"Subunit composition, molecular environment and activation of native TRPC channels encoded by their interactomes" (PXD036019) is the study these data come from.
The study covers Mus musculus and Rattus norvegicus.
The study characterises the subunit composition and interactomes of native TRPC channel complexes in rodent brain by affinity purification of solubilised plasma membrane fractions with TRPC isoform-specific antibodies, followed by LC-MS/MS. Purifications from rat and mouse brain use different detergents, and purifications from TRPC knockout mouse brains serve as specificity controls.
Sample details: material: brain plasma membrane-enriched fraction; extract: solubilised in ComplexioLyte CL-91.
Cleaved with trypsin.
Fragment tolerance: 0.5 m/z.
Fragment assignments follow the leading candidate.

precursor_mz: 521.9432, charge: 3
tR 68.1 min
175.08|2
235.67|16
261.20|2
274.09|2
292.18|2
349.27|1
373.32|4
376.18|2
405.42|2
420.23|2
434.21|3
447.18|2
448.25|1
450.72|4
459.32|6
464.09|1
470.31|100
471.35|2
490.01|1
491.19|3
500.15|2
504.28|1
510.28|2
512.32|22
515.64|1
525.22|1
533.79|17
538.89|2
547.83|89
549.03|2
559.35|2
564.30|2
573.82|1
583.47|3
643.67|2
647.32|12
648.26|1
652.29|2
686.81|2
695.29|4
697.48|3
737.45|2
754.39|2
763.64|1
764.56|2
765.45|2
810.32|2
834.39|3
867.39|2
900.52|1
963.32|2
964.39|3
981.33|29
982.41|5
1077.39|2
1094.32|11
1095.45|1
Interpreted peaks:
y1	175.08
y3	373.32
y4	470.31
y4(2+)	235.67
y5	583.47
y5(2+)	292.18
y6	697.48
y7	754.39
y8(2+)	459.32
y12(2+)	652.29
b6	647.32
b7	810.32
b8(2+)	434.21
b9	981.33
b9(2+)	491.19
b10	1094.32
b10(2+)	547.83
b13(2+)	695.29
b9-17	964.39
b10-18(2+)	538.89
y4 M+1	471.35
b6 M+1	648.26
b9 M+1	982.41
b10 M+1	1095.45
First choice: FLDAAEYGNIPVVR
Certainty: 0.99
Molecular formula: C72H110N18O21 | Precursor error: -1.0 ppm | Explained intensity: 77% | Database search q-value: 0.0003 | Order taken from the database: F1-L2, D3-E6